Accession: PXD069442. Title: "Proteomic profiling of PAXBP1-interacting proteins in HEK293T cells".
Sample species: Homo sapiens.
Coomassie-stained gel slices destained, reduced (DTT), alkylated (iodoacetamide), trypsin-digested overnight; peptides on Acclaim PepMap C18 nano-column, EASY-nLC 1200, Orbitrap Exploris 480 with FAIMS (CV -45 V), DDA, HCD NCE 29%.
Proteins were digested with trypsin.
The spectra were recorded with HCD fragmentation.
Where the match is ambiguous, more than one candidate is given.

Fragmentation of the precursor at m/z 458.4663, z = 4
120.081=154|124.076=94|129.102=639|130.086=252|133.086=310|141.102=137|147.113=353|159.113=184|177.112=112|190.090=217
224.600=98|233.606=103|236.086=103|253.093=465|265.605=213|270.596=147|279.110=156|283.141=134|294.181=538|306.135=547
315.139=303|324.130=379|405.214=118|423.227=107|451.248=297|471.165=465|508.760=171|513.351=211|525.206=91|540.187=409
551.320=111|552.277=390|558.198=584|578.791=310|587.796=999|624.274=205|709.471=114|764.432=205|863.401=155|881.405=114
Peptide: DHAM(ox)SVASDHNVKEFK
Estimated probability: 99%
PTMs: oxidation on M4 | Molecular formula: C77H119N23O27S | Error: -0.3 ppm | Bond coverage: 13 of 15 | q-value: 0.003 | From protein: PAX3- and PAX7-binding protein 1 (PAXBP1, Q9Y5B6) | Protein's organism: Homo sapiens | Precursor neutral mass: 1829.836 Da | Specificity: one end was not made by the enzyme | Stretches of unproven order: D1-H2, N11-V12
Peak identities:
120.081=154 (imm F)|124.076=94 (?)|129.102=639 (y1-H2O)|130.086=252 (y1-NH3)|133.086=310 (?)|141.102=137 (?)|147.113=353 (y1)|159.113=184 (?)|177.112=112 (?)|190.090=217 (?)
224.600=98 (?)|233.606=103 (?)|236.086=103 (b4++)|253.093=465 (b2)|265.605=213 (?)|270.596=147 (b5-H2O++)|279.110=156 (?)|283.141=134 (?)|294.181=538 (y2)|306.135=547 (?)
315.139=303 (?)|324.130=379 (b3)|405.214=118 (y3-H2O)|423.227=107 (y3)|451.248=297 (y7++)|471.165=465 (b4)|508.760=171 (y8++)|513.351=211 (?)|525.206=91 (b10-H2O++)|540.187=409 (b5-H2O)
551.320=111 (y4)|552.277=390 (y9++)|558.198=584 (b5)|578.791=310 (y10-H2O++)|587.796=999 (y10++)|624.274=205 (?)|709.471=114 (?)|764.432=205 (y6)|863.401=155 (?)|881.405=114 (?)